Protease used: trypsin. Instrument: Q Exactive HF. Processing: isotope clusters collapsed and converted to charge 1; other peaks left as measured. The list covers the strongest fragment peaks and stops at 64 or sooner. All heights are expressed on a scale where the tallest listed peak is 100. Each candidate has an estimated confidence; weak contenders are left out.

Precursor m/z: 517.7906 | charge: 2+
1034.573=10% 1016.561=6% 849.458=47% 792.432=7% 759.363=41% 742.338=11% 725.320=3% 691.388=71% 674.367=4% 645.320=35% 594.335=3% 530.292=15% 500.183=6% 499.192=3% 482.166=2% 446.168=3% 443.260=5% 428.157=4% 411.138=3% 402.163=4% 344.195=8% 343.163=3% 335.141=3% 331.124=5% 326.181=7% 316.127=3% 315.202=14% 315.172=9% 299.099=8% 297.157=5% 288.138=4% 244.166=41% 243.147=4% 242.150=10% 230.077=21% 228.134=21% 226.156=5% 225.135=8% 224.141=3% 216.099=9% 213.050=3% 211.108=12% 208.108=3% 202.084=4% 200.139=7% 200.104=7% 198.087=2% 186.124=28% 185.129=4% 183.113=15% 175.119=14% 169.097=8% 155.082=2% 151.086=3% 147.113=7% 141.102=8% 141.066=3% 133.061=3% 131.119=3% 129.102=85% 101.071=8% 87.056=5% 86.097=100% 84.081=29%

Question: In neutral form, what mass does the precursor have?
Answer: Computed: 1033.567 Da. Method: (m/z − 1.00728) × 2.

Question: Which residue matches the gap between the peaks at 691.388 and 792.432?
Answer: Difference 101.044, in line with threonine (T) (residue mass 101.048).

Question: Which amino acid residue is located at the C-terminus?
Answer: R (arginine).

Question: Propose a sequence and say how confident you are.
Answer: GKGTPSFGKR (99%)

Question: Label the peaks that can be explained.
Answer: y(6) = 691.388; y(8) = 849.458; K-NH3 immonium = 84.081; b(2) = 186.124; y(1) = 175.119; precursor = 1034.573; b(2)-NH3 = 169.097; b(4) = 344.195; b(3)-H2O = 225.135; b(4)-H2O = 326.181; y(7) = 792.432; b(3) = 243.147; y(6)-NH3 = 674.367; internal GTPS = 343.163; y(5) = 594.335

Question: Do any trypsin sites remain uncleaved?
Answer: Cleavage did not occur after K2 and K9; the total is 2.

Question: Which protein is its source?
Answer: Large ribosomal subunit protein eL37A (RPL37A, P49166), residues 2 to 11; the same sequence is also encoded elsewhere (other genes: 1).

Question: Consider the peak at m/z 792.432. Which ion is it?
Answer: The peak at m/z 792.432 comes from y(7), that is, the last 7 residues (TPSFGKR), charge 1+.